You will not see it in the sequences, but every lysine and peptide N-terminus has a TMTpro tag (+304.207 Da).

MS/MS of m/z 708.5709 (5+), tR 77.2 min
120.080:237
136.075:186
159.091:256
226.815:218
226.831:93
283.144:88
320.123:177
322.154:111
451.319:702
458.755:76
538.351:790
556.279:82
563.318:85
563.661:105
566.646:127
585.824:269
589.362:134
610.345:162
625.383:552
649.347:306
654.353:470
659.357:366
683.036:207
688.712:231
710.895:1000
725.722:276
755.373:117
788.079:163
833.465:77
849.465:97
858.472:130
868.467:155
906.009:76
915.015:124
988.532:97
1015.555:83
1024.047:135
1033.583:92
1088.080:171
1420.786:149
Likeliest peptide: ATGDIATVHHLPPTLM[+15.9949]AQWYFGDASSK
Confidence: 99%
Modified residues: oxidation on M16
Chemical formula: C148[13C]14H246N36[15N]4O46S
Mass error: -0.9 ppm
Intensity explained: 82%
Cleavages seen: 15 of 26
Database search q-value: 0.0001
Precursor neutral mass: 3537.818 Da
Stretches of unproven order: A1-D4, I5-A6, T7-V8, P12-T14, W19-F21, G22-A24
Ion assignments:
y1	451.319
y2	538.351
y3	625.383
y6	868.467
b4	649.347
b6	833.465
b8	1033.583
b9 2+	585.824
b10 2+	654.353
b11	1420.786
b11 2+	710.895
b14 2+	858.472
b15 2+	915.015
b15 3+	610.345
b16 2+	988.532
b16 3+	659.357
b17 2+	1024.047
b17 3+	683.036
b18 2+	1088.080
b18 3+	725.722
b14-H2O 2+	849.465
b15-H2O 2+	906.009
internal FGD	320.123
internal PPTLM[+15.9949]	556.279
Imm-F	120.080
Imm-Y	136.075
Imm-W	159.091

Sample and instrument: The digesting enzyme was trypsin. Instrument: Orbitrap Fusion Lumos.